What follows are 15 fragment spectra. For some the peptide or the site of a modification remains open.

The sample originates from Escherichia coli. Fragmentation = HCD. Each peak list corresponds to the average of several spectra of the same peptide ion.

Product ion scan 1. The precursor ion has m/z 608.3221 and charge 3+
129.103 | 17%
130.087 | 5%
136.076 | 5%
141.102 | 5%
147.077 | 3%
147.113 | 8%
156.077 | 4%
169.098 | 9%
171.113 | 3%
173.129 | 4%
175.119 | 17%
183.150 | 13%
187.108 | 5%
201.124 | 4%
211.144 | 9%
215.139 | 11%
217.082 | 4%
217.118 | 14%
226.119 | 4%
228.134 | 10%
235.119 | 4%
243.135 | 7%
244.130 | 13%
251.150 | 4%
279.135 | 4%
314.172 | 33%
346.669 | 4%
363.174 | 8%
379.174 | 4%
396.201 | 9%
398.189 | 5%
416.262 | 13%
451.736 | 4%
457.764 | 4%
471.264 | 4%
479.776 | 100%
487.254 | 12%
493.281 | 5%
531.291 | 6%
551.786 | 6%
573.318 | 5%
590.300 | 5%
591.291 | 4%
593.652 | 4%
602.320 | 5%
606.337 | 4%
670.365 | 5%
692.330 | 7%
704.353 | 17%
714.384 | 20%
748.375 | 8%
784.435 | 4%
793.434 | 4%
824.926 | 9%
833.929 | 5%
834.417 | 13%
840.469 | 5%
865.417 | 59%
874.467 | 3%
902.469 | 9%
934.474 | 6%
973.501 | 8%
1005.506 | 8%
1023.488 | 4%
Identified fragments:
175.119 y(1)
416.262 y(3)
531.291 y(4)
479.776 y(8)^2
714.384 y(13)^2
396.201 b(4)
606.337 b(6)
865.417 b(9)
1023.488 b(11)
704.353 b(14)^2
824.926 b(16)^2
670.365 y(5)-NH3
840.469 y(7)-NH3
471.264 y(8)-NH3^2
379.174 b(4)-NH3
602.320 prec-H2O^3
171.113 int GL
173.129 int IS-CO
183.150 int PI-CO
201.124 int IS
211.144 int PI
217.082 int DT
Ranking:
1) E[Glu->pyro-Glu]GARPISGDTGLRDIQR 90%
PTMs: cyclisation to pyroglutamate on E1

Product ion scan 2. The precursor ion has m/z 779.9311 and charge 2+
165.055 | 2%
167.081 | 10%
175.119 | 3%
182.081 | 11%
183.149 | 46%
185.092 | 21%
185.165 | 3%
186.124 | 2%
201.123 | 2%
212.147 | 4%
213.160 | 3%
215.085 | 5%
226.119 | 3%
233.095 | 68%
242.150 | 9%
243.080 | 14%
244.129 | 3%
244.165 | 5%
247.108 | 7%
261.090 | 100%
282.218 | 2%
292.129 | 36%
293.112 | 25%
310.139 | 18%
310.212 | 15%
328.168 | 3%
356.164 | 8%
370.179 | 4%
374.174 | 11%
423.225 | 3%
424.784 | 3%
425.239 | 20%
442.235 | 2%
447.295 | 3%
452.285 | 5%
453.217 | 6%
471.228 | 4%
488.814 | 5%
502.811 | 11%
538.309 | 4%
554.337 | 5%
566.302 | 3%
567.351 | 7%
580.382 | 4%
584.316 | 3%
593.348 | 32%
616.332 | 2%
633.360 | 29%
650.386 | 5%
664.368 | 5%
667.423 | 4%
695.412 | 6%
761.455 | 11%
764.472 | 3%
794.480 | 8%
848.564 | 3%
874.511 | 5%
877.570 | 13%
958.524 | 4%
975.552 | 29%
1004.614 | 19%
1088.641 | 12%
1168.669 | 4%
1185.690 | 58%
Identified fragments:
182.081 y(1)
310.139 y(2)
423.225 y(3)
633.360 y(5)
761.455 y(6)
975.552 y(8)
1088.641 y(9)
1185.690 y(10)
593.348 y(10)^2
261.090 b(2)
374.174 b(3)
471.228 b(4)
584.316 b(5)
292.129 y(2)-H2O
293.112 y(2)-NH3
616.332 y(5)-NH3
958.524 y(8)-NH3
1168.669 y(10)-NH3
243.080 b(2)-H2O
356.164 b(3)-H2O
453.217 b(4)-H2O
566.302 b(5)-H2O
233.095 a(2)
185.165 int LV-CO
213.160 int LV
242.150 int IQ
244.129 int DK
310.212 int PLV
425.239 int PLVD
452.285 int PLIQ
650.386 int PLVDKP
Ranking:
1) EMLPLVDKPLIQY 99%
PTMs: none

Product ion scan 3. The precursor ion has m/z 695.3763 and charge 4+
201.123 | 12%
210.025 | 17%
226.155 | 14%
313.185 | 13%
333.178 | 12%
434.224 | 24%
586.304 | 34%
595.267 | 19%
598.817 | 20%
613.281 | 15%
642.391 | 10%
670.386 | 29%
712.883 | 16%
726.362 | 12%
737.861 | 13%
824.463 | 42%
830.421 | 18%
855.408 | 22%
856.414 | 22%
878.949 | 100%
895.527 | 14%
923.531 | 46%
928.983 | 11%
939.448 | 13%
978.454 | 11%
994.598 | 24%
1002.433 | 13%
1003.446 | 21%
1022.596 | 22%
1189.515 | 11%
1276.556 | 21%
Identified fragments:
598.817 y(10)^2
737.861 y(12)^2
830.421 y(14)^2
878.949 y(15)^2
586.304 y(15)^3
670.386 b(6)
824.463 b(8)
923.531 b(9)
1022.596 b(10)
642.391 a(6)
895.527 a(9)
994.598 a(10)
201.123 int SL
Ranking:
1) ERLASLPGVVPGKYDRPNGC[Carbamidomethyl]LLNPR 90%
PTMs: carbamidomethylation on C20

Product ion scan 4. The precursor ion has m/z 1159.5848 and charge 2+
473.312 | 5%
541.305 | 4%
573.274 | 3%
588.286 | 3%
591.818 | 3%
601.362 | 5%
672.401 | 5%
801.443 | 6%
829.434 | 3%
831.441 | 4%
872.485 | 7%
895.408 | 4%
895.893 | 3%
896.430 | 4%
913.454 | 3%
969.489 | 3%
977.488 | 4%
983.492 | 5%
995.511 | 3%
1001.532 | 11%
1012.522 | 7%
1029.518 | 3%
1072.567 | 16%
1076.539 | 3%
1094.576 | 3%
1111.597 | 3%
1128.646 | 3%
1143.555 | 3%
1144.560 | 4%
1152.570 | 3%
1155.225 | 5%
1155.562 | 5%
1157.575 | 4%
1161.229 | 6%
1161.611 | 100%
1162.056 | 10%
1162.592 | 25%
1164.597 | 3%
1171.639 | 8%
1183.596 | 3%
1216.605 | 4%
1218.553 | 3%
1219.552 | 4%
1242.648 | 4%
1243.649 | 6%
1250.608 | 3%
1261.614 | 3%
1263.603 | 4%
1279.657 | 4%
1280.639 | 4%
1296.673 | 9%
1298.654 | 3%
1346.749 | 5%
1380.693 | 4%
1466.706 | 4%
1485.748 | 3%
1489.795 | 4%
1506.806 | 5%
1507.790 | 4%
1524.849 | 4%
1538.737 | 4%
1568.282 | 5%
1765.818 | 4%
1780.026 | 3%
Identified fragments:
473.312 y(5)
601.362 y(6)
672.401 y(7)
801.443 y(8)
872.485 y(9)
1001.532 y(10)
1072.567 y(11)
1171.639 y(12)
1242.648 y(13)
1485.748 y(15)
1076.539 b(10)
983.492 y(10)-H2O
Ranking:
1) E[Glu->pyro-Glu]HTIN[Deamidated]AAIDQAVAEAEAQGVIGK 90%
PTMs: cyclisation to pyroglutamate on E1 and deamidation on N5

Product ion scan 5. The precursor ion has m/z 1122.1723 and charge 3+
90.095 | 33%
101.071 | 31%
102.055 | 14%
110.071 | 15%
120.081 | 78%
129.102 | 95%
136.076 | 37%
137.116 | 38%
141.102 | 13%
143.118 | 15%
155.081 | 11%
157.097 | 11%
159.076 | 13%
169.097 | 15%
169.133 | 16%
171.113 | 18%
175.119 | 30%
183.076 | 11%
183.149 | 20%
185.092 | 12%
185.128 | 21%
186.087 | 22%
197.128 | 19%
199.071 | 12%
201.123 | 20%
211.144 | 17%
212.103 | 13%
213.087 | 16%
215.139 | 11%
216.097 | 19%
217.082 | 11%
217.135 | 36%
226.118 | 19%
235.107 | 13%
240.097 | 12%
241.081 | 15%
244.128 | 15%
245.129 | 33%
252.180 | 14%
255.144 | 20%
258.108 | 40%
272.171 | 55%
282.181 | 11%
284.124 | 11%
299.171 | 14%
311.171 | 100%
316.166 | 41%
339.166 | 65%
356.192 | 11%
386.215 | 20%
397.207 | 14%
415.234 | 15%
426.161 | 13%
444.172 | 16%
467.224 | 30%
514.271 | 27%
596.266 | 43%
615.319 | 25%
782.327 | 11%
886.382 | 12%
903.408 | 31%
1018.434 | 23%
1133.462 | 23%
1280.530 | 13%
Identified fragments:
175.119 y(1)
272.171 y(2)
386.215 y(3)
514.271 y(5)
615.319 y(6)
903.408 y(8)
1018.434 y(9)
1133.462 y(10)
1280.530 y(11)
183.076 b(2)
240.097 b(3)
339.166 b(4)
467.224 b(5)
596.266 b(6)
782.327 b(8)
255.144 y(2)-NH3
886.382 y(8)-NH3
155.081 a(2)
212.103 a(3)
311.171 a(4)
299.171 int LAN
356.192 int AGVQ
444.172 int QEAD
101.071 Imm-Q
102.055 Imm-E
120.081 Imm-F
Ranking:
1) E[Glu->pyro-Glu]AGVQEADFLANVDKLSEDAFDDQC[Carbamidomethyl]TGANPR 99%
PTMs: cyclisation to pyroglutamate on E1 and carbamidomethylation on C25

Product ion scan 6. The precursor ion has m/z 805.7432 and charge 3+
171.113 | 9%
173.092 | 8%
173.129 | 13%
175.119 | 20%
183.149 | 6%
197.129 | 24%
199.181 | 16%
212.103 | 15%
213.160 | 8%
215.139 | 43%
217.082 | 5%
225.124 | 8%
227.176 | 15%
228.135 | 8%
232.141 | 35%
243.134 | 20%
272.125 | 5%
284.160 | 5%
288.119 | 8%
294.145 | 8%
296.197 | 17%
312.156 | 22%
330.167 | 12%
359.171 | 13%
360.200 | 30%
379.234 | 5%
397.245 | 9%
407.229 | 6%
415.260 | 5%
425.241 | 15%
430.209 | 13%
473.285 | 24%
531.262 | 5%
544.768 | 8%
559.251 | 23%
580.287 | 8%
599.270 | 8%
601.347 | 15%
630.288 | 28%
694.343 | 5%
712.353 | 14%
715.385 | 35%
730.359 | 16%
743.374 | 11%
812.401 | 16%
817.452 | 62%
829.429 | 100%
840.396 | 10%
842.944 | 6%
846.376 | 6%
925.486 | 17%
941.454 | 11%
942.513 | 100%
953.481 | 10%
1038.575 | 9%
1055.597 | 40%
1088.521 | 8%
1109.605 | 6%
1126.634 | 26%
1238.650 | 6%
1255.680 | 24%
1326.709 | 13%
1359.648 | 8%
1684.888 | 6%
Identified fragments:
175.119 y(1)
232.141 y(2)
360.200 y(3)
473.285 y(4)
601.347 y(5)
715.385 y(6)
829.429 y(7)
942.513 y(8)
1055.597 y(9)
1126.634 y(10)
1255.680 y(11)
1326.709 y(12)
243.134 b(2)
330.167 b(3)
730.359 b(7)
812.401 y(7)-NH3
925.486 y(8)-NH3
1038.575 y(9)-NH3
1109.605 y(10)-NH3
1238.650 y(11)-NH3
225.124 b(2)-H2O
312.156 b(3)-H2O
425.241 b(4)-H2O
712.353 b(7)-H2O
215.139 a(2)
199.181 int II-CO
217.082 int SE
227.176 int II
228.135 int IN
272.125 int AEA
288.119 int SEA
Ranking:
1) EISLSEAPN[Deamidated]FAEAIINNQIQGR 99%
PTMs: deamidation on N9

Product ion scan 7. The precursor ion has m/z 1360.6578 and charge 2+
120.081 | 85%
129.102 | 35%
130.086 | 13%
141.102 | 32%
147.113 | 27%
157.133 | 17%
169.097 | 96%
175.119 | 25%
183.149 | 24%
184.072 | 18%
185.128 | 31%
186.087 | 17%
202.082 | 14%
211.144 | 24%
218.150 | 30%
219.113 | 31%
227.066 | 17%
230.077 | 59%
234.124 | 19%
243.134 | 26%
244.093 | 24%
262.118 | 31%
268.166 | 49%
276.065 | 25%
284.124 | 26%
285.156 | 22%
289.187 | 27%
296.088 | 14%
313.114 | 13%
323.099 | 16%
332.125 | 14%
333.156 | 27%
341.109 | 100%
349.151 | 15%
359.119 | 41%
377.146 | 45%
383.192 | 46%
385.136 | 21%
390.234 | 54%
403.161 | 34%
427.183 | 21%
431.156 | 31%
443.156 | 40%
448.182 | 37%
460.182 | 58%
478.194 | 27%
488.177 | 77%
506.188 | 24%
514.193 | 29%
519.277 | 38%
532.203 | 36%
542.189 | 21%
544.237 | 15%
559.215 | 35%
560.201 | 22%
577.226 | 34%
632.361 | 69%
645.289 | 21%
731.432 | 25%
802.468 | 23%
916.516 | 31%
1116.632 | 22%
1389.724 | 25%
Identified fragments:
147.113 y(1)
218.150 y(2)
289.187 y(3)
390.234 y(4)
519.277 y(5)
632.361 y(6)
731.432 y(7)
802.468 y(8)
916.516 y(9)
1116.632 y(11)
1389.724 y(14)
244.093 b(2)
359.119 b(3)
506.188 b(4)
577.226 b(5)
129.102 y(1)-H2O
130.086 y(1)-NH3
227.066 b(2)-NH3
341.109 b(3)-H2O
488.177 b(4)-H2O
559.215 b(5)-H2O
560.201 b(5)-NH3
478.194 a(4)
141.102 int PA-CO
157.133 int AL-CO
169.097 int PA
183.149 int LP-CO
185.128 int AL
186.087 int NA
202.082 int NN[Deamidated]-CO
211.144 int LP
219.113 int FA
230.077 int NN[Deamidated]
243.134 int LE
268.166 int PAV
276.065 int N[Deamidated]C[Carbamidomethyl]
285.156 int NAV
377.146 int NN[Deamidated]F
383.192 int PAVN[Deamidated]
448.182 int NN[Deamidated]FA
120.081 Imm-F
Ranking:
1) ENN[Deamidated]FALPAVN[Deamidated]C[Carbamidomethyl]VGTDSINAVLETAAK 65%
2) EN[Deamidated]NFALPAVN[Deamidated]C[Carbamidomethyl]VGTDSINAVLETAAK 35%

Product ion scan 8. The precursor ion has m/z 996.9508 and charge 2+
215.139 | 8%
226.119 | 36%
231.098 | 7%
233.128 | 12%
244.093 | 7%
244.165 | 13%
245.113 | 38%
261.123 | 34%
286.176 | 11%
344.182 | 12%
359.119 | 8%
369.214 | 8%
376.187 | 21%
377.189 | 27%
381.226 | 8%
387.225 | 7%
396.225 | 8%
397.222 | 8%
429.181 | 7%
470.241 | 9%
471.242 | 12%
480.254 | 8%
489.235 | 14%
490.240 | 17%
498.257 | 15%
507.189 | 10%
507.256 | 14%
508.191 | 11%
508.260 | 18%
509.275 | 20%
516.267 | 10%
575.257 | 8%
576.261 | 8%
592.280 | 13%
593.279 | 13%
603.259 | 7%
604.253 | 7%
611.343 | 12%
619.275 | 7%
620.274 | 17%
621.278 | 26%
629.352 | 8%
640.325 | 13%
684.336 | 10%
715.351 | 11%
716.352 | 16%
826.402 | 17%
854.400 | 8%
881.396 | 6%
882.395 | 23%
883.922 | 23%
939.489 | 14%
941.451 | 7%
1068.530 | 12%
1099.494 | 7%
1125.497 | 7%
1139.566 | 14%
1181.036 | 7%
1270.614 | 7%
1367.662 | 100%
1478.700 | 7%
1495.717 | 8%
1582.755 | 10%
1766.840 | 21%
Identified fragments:
244.165 y(2)
381.226 y(3)
640.325 y(6)
826.402 y(7)
939.489 y(8)
1068.530 y(9)
1139.566 y(10)
1270.614 y(11)
1367.662 y(12)
684.336 y(12)^2
1495.717 y(13)
1582.755 y(14)
1766.840 y(16)
883.922 y(16)^2
1478.700 y(13)-NH3
429.181 int PMAE
Ranking:
1) E[Glu->pyro-Glu]N[Deamidated]PSSQPMAELWMGAHPK 99%
PTMs: cyclisation to pyroglutamate on E1 and deamidation on N2

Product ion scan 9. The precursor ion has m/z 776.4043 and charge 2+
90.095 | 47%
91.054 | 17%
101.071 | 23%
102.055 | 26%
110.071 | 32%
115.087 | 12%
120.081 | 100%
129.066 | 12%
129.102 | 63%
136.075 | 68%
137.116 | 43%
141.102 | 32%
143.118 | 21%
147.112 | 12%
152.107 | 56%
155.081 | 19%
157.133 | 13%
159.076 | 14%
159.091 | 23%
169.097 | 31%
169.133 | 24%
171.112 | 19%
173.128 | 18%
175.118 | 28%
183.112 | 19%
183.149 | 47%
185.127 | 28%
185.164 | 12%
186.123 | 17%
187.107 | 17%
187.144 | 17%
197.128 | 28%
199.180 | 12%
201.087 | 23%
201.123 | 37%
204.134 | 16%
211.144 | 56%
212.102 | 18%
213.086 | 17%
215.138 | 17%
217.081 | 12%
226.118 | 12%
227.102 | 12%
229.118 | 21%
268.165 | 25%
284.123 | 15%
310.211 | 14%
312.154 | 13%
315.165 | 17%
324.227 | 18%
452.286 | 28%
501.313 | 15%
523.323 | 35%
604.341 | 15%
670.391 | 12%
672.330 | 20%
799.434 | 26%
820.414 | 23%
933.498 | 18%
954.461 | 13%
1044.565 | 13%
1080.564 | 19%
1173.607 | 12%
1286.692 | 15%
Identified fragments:
147.112 y(1)
604.341 y(5)
820.414 y(7)
933.498 y(8)
1080.564 y(9)
201.087 b(2)
129.102 y(1)-H2O
284.123 b(3)-H2O
102.055 a(1)
120.081 Imm-F
Ranking:
1) EATGLFLTDETARK 90%
PTMs: none

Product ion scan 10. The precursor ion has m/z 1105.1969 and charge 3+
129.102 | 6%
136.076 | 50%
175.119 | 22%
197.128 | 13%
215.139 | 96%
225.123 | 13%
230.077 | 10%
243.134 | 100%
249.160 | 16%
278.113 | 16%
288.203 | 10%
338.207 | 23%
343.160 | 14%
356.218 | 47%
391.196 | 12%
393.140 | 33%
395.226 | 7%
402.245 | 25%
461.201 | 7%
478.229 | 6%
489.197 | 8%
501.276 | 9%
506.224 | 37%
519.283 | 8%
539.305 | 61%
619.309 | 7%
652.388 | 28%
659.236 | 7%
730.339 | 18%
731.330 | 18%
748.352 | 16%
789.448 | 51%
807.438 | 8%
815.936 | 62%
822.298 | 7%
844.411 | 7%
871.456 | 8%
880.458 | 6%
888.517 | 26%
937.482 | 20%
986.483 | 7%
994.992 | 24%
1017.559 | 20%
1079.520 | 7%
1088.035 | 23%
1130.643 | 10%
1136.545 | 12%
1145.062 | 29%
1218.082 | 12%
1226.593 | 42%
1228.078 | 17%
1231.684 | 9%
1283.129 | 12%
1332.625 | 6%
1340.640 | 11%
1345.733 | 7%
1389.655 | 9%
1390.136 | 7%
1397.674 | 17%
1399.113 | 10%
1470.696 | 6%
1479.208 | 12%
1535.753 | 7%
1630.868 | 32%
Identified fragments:
175.119 y(1)
288.203 y(2)
402.245 y(3)
539.305 y(4)
652.388 y(5)
789.448 y(6)
395.226 y(6)^2
888.517 y(7)
1017.559 y(8)
1130.643 y(9)
1231.684 y(10)
1345.733 y(11)
1630.868 y(14)
815.936 y(14)^2
880.458 y(15)^2
937.482 y(16)^2
994.992 y(17)^2
1088.035 y(18)^2
1145.062 y(19)^2
1226.593 y(20)^2
1283.129 y(21)^2
1340.640 y(22)^2
243.134 b(2)
356.218 b(3)
519.283 b(4)
986.483 y(17)-NH3^2
1079.520 y(18)-NH3^2
1136.545 y(19)-NH3^2
1218.082 y(20)-NH3^2
225.123 b(2)-H2O
338.207 b(3)-H2O
501.276 b(4)-H2O
731.330 b(6)-H2O
844.411 b(7)-H2O
215.139 a(2)
230.077 int DN
278.113 int YN
391.196 int IYN
506.224 int DIYN
136.076 Imm-Y
Ranking:
1) EILYN[Deamidated]DIYNWDNEPSTNTLEVHIHNLR 98%
PTMs: deamidation on N5

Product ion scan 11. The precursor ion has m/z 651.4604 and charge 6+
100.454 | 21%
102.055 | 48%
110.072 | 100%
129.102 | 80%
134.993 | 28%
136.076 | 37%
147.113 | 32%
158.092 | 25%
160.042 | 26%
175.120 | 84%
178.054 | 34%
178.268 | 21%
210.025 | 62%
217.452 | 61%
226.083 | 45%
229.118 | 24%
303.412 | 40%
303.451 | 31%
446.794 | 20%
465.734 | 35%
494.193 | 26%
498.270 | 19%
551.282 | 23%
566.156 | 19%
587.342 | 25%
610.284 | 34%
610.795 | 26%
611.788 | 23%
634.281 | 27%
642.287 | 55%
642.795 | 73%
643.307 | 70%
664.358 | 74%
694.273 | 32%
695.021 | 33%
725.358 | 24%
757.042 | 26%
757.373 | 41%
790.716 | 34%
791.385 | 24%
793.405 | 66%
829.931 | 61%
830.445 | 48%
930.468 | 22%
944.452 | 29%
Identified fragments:
175.120 y(1)
551.282 y(5)
664.358 y(6)
793.405 y(7)
930.468 y(8)
465.734 y(8)^2
226.083 b(2)
694.273 b(13)^2
158.092 y(1)-NH3
611.788 y(11)-NH3^2
725.358 y(13)-NH3^2
829.931 y(15)-H2O^2
102.055 Imm-E
110.072 Imm-H
830.445 y(15)-H2O^2+i
Ranking:
1) E[Glu->pyro-Glu]NTGGNQHHNSDNETGETADHPIKVN[Deamidated]GHHEITSTSR 45%
2) E[Glu->pyro-Glu]NTGGNQHHNSDN[Deamidated]ETGETADHPIKVNGHHEITSTSR 5%

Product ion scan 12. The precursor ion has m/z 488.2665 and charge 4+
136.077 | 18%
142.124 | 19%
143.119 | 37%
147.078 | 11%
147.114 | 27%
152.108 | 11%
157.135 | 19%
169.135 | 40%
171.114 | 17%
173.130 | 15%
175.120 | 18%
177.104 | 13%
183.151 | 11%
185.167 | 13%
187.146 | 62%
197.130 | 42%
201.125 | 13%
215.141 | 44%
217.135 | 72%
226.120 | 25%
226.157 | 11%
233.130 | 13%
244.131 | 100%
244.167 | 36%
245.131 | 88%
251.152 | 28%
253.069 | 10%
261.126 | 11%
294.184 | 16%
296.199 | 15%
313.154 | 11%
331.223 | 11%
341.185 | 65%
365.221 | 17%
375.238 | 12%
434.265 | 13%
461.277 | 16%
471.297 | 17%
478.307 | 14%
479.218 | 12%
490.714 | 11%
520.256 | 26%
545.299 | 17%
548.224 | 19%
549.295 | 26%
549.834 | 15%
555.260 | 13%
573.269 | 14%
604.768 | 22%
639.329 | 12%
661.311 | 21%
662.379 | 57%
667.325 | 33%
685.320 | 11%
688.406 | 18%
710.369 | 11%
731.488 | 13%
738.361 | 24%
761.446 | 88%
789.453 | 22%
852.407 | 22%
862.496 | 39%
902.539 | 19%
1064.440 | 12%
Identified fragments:
147.114 y(1)
461.277 y(4)
688.406 y(7)
789.453 y(8)
902.539 y(9)
549.834 y(11)^2
520.256 b(4)
667.325 b(5)
738.361 b(6)
852.407 b(7)
201.125 y(2)-NH3
639.329 a(5)
710.369 a(6)
Ranking:
1) DRTFFANPVLTGAVDKAK 99%
PTMs: none

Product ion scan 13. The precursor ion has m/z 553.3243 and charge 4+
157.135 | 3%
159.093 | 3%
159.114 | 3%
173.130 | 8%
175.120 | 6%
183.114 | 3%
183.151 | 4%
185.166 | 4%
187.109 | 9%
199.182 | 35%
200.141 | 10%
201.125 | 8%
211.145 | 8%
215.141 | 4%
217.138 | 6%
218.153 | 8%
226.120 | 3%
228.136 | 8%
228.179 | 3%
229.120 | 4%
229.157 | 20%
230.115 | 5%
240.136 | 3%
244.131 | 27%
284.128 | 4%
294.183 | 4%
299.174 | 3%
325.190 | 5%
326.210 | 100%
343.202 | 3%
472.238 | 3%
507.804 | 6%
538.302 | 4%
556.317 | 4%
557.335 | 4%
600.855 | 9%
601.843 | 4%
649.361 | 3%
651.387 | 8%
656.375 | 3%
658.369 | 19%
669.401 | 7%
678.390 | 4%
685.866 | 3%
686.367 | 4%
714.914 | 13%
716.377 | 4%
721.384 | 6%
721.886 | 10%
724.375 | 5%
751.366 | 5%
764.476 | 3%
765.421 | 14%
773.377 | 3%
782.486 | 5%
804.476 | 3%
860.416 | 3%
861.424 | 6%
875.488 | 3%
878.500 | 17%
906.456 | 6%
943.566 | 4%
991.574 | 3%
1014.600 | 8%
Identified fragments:
218.153 y(2)
943.566 y(9)
1014.600 y(10)
507.804 y(10)^2
557.335 y(11)^2
600.855 y(12)^2
658.369 y(13)^2
714.914 y(14)^2
556.317 b(5)
669.401 b(6)
782.486 b(7)
200.141 y(2)-H2O
201.125 y(2)-NH3
649.361 y(13)-H2O^2
240.136 b(2)-H2O
538.302 b(5)-H2O
651.387 b(6)-H2O
764.476 b(7)-H2O
875.488 b(17)-NH3^2
299.174 int NLA
Ranking:
1) EKNLALLLDSVANDKAALIAK 90%
PTMs: none

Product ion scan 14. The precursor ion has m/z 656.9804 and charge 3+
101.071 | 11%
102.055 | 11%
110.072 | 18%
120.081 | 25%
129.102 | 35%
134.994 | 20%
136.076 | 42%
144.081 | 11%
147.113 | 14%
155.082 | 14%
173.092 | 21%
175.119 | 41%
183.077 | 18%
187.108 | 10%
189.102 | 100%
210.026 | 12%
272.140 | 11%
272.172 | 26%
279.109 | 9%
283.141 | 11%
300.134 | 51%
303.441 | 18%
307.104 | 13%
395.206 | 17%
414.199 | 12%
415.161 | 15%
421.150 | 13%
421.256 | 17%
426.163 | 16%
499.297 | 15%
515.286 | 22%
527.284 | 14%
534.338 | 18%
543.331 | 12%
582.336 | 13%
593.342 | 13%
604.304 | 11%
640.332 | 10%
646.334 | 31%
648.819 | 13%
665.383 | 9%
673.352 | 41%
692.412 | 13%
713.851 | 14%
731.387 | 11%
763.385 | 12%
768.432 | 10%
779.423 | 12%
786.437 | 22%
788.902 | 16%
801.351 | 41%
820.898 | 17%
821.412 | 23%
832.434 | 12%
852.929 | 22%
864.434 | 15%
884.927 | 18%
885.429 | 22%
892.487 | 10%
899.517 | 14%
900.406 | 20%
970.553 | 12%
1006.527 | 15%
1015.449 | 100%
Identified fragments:
175.119 y(1)
421.256 y(3)
534.338 y(4)
665.383 y(5)
779.423 y(6)
640.332 y(10)^2
713.851 y(11)^2
763.385 y(12)^2
820.898 y(13)^2
884.927 y(15)^2
731.387 y(12)-CH4SO^2
788.902 y(13)-CH4SO^2
852.929 y(15)-CH4SO^2
183.077 b(2)-H2O
426.163 b(5)-H2O
102.055 a(1)
173.092 a(2)
101.071 Imm-Q
120.081 Imm-F
821.412 y(13)^2+i
885.429 y(15)^2+i
Ranking:
1) EAGADVM[Oxidation]RQDTNMLFVR 99%
PTMs: oxidation on M7

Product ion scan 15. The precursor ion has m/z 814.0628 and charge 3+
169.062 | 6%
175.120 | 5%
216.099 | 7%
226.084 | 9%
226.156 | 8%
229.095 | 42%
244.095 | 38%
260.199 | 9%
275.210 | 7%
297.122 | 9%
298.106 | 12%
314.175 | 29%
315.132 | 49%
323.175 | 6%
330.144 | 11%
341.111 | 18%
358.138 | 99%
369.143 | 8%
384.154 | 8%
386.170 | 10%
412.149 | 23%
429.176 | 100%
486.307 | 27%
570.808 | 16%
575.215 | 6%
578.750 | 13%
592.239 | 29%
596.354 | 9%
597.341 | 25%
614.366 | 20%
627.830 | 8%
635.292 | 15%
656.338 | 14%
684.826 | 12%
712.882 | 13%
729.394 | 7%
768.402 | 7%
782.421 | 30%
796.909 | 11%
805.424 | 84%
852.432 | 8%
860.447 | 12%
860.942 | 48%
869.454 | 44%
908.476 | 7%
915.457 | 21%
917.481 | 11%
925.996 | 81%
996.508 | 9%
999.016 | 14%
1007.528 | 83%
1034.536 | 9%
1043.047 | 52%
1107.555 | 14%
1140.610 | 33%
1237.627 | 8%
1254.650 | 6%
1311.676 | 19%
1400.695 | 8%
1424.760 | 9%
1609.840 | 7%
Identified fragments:
275.210 y(2)
486.307 y(4)
614.366 y(5)
729.394 y(6)
915.457 y(8)
1140.610 y(10)
570.808 y(10)^2
1254.650 y(11)
627.830 y(11)^2
1311.676 y(12)
656.338 y(12)^2
1424.760 y(13)
712.882 y(13)^2
1609.840 y(15)
805.424 y(15)^2
869.454 y(16)^2
925.996 y(17)^2
1007.528 y(18)^2
1043.047 y(19)^2
597.341 y(5)-NH3
1237.627 y(11)-NH3
768.402 y(14)-NH3^2
796.909 y(15)-NH3^2
860.447 y(16)-H2O^2
860.942 y(16)-NH3^2
917.481 y(17)-NH3^2
999.016 y(18)-NH3^2
1034.536 y(19)-NH3^2
216.099 int DQ-CO
226.156 int PK
244.095 int DQ
Ranking:
1) E[Glu->pyro-Glu]N[Deamidated]EAYLQGQLGNPKGEDQPNKK 99%
PTMs: cyclisation to pyroglutamate on E1 and deamidation on N2